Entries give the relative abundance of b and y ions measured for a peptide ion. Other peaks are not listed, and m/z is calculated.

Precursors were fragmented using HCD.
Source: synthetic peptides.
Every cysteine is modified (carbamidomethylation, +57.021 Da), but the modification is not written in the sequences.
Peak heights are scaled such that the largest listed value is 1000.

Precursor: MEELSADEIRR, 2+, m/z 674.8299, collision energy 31
{175.119, 958} <y1>,
{261.090, 844} <b2>,
{380.209, 41} <y6^2>,
{390.133, 970} <b3>,
{423.725, 203} <y7^2>,
{444.304, 180} <y3>,
{480.267, 682} <y8^2>,
{503.217, 114} <b4>,
{544.788, 1000} <y9^2>,
{573.347, 619} <y4>,
{609.310, 291} <y10^2>,
{688.374, 159} <y5>,
{759.411, 113} <y6>,
{776.313, 107} <b7>,
{846.443, 271} <y7>,
{959.527, 46} <y8>,
{1088.569, 122} <y9>,
{1174.541, 285} <b10>

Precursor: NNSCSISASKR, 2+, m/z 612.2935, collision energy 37
{175.119, 482} <y1>,
{229.093, 630} <b2>,
{303.214, 70} <y2>,
{316.125, 212} <b3>,
{331.203, 34} <y6^2>,
{374.719, 24} <y7^2>,
{390.246, 166} <y3>,
{454.735, 55} <y8^2>,
{461.283, 218} <y4>,
{498.251, 94} <y9^2>,
{548.315, 1000} <y5>,
{555.272, 41} <y10^2>,
{661.399, 441} <y6>,
{748.431, 928} <y7>,
{908.462, 712} <y8>,
{995.494, 790} <y9>,
{1109.537, 31} <y10>

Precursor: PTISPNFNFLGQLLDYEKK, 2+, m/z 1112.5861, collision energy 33
{147.113, 131} <y1>,
{199.108, 972} <b2>,
{275.208, 530} <y2>,
{312.192, 377} <b3>,
{399.224, 771} <b4>,
{404.250, 217} <y3>,
{496.277, 81} <b5>,
{567.314, 729} <y4>,
{610.320, 117} <b6>,
{682.341, 540} <y5>,
{734.396, 31} <y12^2>,
{757.388, 153} <b7>,
{795.425, 448} <y6>,
{807.930, 52} <y13^2>,
{864.951, 79} <y14^2>,
{871.431, 99} <b8>,
{908.509, 376} <y7>,
{913.478, 825} <y15^2>,
{956.994, 428} <y16^2>,
{1013.536, 100} <y17^2>,
{1018.499, 148} <b9>,
{1036.567, 123} <y8>,
{1093.589, 1000} <y9>,
{1131.583, 79} <b10>,
{1206.673, 528} <y10>,
{1316.663, 26} <b12>,
{1353.741, 366} <y11>,
{1467.784, 361} <y12>,
{1614.853, 77} <y13>,
{1657.858, 23} <b15>,
{1825.948, 234} <y15>,
{1912.980, 34} <y16>

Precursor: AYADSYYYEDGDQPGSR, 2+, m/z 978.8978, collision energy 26
{175.119, 40} <y1>,
{235.108, 323} <b2>,
{262.151, 32} <y2>,
{306.145, 136} <b3>,
{319.172, 53} <y3>,
{416.225, 1000} <y4>,
{421.172, 202} <b4>,
{508.204, 194} <b5>,
{544.284, 309} <y5>,
{562.236, 6} <y10^2>,
{643.768, 24} <y11^2>,
{659.311, 67} <y6>,
{671.267, 282} <b6>,
{716.332, 316} <y7>,
{725.299, 20} <y12^2>,
{768.815, 14} <y13^2>,
{826.329, 9} <y14^2>,
{831.359, 433} <y8>,
{834.330, 270} <b7>,
{861.848, 86} <y15^2>,
{943.379, 38} <y16^2>,
{960.402, 632} <y9>,
{997.394, 105} <b8>,
{1123.465, 994} <y10>,
{1126.436, 50} <b9>,
{1241.463, 49} <b10>,
{1286.528, 843} <y11>,
{1298.485, 6} <b11>,
{1413.512, 35} <b12>,
{1449.592, 205} <y12>,
{1536.624, 109} <y13>,
{1541.570, 61} <b13>,
{1651.651, 52} <y14>,
{1722.688, 28} <y15>

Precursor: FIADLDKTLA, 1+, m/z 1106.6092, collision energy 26
{261.160, 85} <b2>,
{432.282, 266} <y4>,
{447.224, 284} <b4>,
{547.309, 173} <y5>,
{560.308, 175} <b5>,
{660.393, 88} <y6>,
{675.335, 364} <b6>,
{775.420, 107} <y7>,
{803.430, 343} <b7>,
{846.457, 158} <y8>,
{904.477, 1000} <b8>,
{1017.562, 857} <b9>

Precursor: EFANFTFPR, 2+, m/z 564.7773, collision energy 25
{175.119, 74} <y1>,
{260.648, 2} <y4^2>,
{272.172, 740} <y2>,
{277.118, 305} <b2>,
{334.182, 20} <y5^2>,
{348.155, 73} <b3>,
{391.203, 58} <y6^2>,
{419.240, 731} <y3>,
{426.722, 46} <y7^2>,
{462.198, 43} <b4>,
{500.256, 47} <y8^2>,
{520.288, 1000} <y4>,
{609.267, 44} <b5>,
{667.356, 644} <y5>,
{710.314, 15} <b6>,
{781.399, 478} <y6>,
{852.436, 677} <y7>,
{857.383, 9} <b7>,
{999.505, 16} <y8>

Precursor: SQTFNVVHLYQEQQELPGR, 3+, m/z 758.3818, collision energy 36
{165.100, 41} <y3^2>,
{175.119, 308} <y1>,
{216.098, 927} <b2>,
{317.146, 110} <b3>,
{329.193, 1000} <y3>,
{414.222, 49} <y7^2>,
{442.277, 465} <y4>,
{571.320, 368} <y5>,
{677.325, 61} <b6>,
{699.378, 381} <y6>,
{749.376, 237} <y12^2>,
{827.437, 293} <y7>,
{905.466, 44} <y15^2>,
{956.480, 292} <y8>,
{979.000, 40} <y16^2>,
{1026.537, 64} <b9>,
{1029.524, 43} <y17^2>,
{1084.538, 315} <y9>,
{1247.601, 635} <y10>,
{1360.686, 386} <y11>,
{1497.745, 331} <y12>,
{1596.813, 114} <y13>

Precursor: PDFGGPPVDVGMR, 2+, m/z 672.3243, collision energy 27
{175.119, 124} <y1>,
{213.087, 734} <b2>,
{360.155, 289} <b3>,
{363.181, 196} <y3>,
{417.177, 113} <b4>,
{435.729, 463} <y8^2>,
{462.249, 313} <y4>,
{464.239, 37} <y9^2>,
{474.198, 282} <b5>,
{566.284, 240} <y11^2>,
{571.251, 42} <b6>,
{577.276, 138} <y5>,
{767.372, 99} <b8>,
{773.397, 366} <y7>,
{870.450, 1000} <y8>,
{882.399, 141} <b9>,
{927.472, 543} <y9>,
{984.493, 731} <y10>,
{1131.562, 587} <y11>,
{1246.589, 194} <y12>

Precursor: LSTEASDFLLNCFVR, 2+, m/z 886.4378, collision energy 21
{175.119, 452} <y1>,
{201.123, 129} <b2>,
{274.187, 164} <y2>,
{421.256, 227} <y3>,
{431.214, 214} <b4>,
{502.251, 268} <b5>,
{581.286, 376} <y4>,
{589.283, 101} <b6>,
{671.335, 39} <y11^2>,
{695.329, 1000} <y5>,
{704.310, 240} <b7>,
{735.856, 52} <y12^2>,
{786.380, 277} <y13^2>,
{808.413, 986} <y6>,
{829.896, 50} <y14^2>,
{851.378, 211} <b8>,
{921.497, 647} <y7>,
{964.462, 278} <b9>,
{1068.566, 407} <y8>,
{1077.546, 192} <b10>,
{1183.593, 384} <y9>,
{1191.589, 79} <b11>,
{1270.625, 680} <y10>,
{1341.662, 364} <y11>,
{1470.705, 91} <y12>,
{1571.752, 68} <y13>

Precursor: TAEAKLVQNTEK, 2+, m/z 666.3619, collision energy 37
{147.113, 244} <y1>,
{173.092, 1000} <b2>,
{276.155, 129} <y2>,
{302.135, 596} <b3>,
{373.172, 207} <b4>,
{377.203, 170} <y3>,
{478.264, 16} <b9^2>,
{480.280, 100} <y8^2>,
{491.246, 292} <y4>,
{501.267, 62} <b5>,
{515.798, 101} <y9^2>,
{580.320, 41} <y10^2>,
{614.351, 224} <b6>,
{615.838, 71} <y11^2>,
{619.305, 381} <y5>,
{713.419, 98} <b7>,
{718.373, 553} <y6>,
{831.457, 647} <y7>,
{841.478, 50} <b8>,
{955.521, 30} <b9>,
{959.552, 278} <y8>,
{1030.589, 235} <y9>,
{1159.632, 112} <y10>

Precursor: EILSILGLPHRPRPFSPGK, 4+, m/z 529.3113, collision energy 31
{147.113, 89} <y1>,
{204.134, 15} <y2>,
{243.134, 186} <b2>,
{301.187, 43} <y3>,
{356.218, 18} <b3>,
{425.907, 46} <y11^3>,
{443.250, 20} <b4>,
{443.251, 20} <y8^2>,
{463.602, 16} <y12^3>,
{482.609, 448} <y13^3>,
{520.304, 1000} <y14^3>,
{521.301, 80} <y9^2>,
{557.998, 424} <y15^3>,
{576.342, 10} <b15^3>,
{587.009, 787} <y16^3>,
{589.831, 9} <y10^2>,
{624.704, 290} <y17^3>,
{632.340, 33} <y6>,
{638.357, 208} <y11^2>,
{694.899, 40} <y12^2>,
{723.410, 631} <y13^2>,
{779.952, 842} <y14^2>,
{836.494, 168} <y15^2>,
{864.009, 26} <b15^2>,
{880.010, 201} <y16^2>,
{885.494, 32} <y8>

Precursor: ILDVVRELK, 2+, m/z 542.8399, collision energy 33
{147.113, 146} <y1>,
{227.175, 131} <b2>,
{260.197, 95} <y2>,
{342.202, 119} <b3>,
{372.242, 43} <y6^2>,
{389.239, 16} <y3>,
{429.756, 59} <y7^2>,
{441.271, 21} <b4>,
{486.298, 227} <y8^2>,
{545.341, 59} <y4>,
{644.409, 164} <y5>,
{696.440, 22} <b6>,
{743.477, 220} <y6>,
{825.483, 132} <b7>,
{858.504, 1000} <y7>,
{938.567, 58} <b8>,
{971.588, 333} <y8>

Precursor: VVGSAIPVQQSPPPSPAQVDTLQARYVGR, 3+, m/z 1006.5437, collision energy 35
{175.119, 77} <y1>,
{199.144, 102} <b2>,
{232.140, 37} <y2>,
{256.166, 26} <b3>,
{343.198, 38} <b4>,
{414.235, 173} <b5>,
{494.272, 54} <y4>,
{527.319, 67} <b6>,
{532.304, 61} <y9^2>,
{703.381, 21} <y12^2>,
{787.426, 90} <y14^2>,
{830.942, 32} <y15^2>,
{849.469, 21} <y7>,
{879.468, 192} <y16^2>,
{927.995, 326} <y17^2>,
{976.521, 998} <y18^2>,
{1020.037, 306} <y19^2>,
{1063.601, 223} <y9>,
{1084.066, 119} <y20^2>,
{1148.096, 101} <y21^2>,
{1197.630, 49} <y22^2>,
{1246.156, 1000} <y23^2>,
{1302.698, 41} <y24^2>,
{1410.244, 51} <y27^2>,
{1757.929, 21} <y16>

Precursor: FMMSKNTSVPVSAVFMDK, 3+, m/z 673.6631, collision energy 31
{147.113, 194} <y1>,
{262.140, 126} <y2>,
{279.116, 251} <b2>,
{393.180, 132} <y3>,
{410.157, 24} <b3>,
{497.257, 505} <y9^2>,
{540.249, 355} <y4>,
{625.284, 30} <b5>,
{639.317, 126} <y5>,
{710.354, 131} <y6>,
{739.327, 86} <b6>,
{797.386, 876} <y7>,
{840.374, 34} <b7>,
{879.425, 33} <b16^2>,
{896.455, 217} <y8>,
{927.406, 182} <b8>,
{993.507, 1000} <y9>,
{1026.475, 151} <b9>,
{1092.576, 32} <y10>